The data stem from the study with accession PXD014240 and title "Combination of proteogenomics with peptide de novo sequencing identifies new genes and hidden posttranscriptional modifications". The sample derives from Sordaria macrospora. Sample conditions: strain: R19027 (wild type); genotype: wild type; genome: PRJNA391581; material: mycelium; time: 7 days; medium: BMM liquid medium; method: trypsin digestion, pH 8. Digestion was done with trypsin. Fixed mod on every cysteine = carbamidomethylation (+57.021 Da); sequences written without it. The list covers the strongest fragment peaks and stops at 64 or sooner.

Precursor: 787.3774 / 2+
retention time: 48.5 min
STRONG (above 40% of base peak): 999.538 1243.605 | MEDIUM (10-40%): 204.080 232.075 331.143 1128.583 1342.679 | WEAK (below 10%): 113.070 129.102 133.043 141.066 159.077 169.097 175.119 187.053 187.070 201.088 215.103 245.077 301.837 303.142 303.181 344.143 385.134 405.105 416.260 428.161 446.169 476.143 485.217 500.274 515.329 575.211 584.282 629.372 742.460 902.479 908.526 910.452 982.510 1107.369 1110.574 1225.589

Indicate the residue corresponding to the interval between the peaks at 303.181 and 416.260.
The two peaks differ by 113.079; this matches leucine or isoleucine (L/I), residue mass 113.084.

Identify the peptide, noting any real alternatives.
CAVDEPCLNVIQR, 99%

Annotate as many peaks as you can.
175.119 is y1 | 303.181 is y2 | 416.260 is y3 | 515.329 is y4 | 629.372 is y5 | 742.460 is y6 | 902.479 is y7 | 999.538 is y8 | 500.274 is y8^2 | 1128.583 is y9 | 1243.605 is y10 | 1342.679 is y11 | 232.075 is b2 | 331.143 is b3 | 446.169 is b4 | 575.211 is b5 | 982.510 is y8-17 | 1110.574 is y9-18 | 1225.589 is y10-18 | 428.161 is b4-18 | 133.043 is a1 | 204.080 is a2 | 215.103 is internal VD | 245.077 is internal DE | 344.143 is internal VDE | 485.217 is internal PCLN | 584.282 is internal PCLNV

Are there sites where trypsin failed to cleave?
Missed cleavages: none.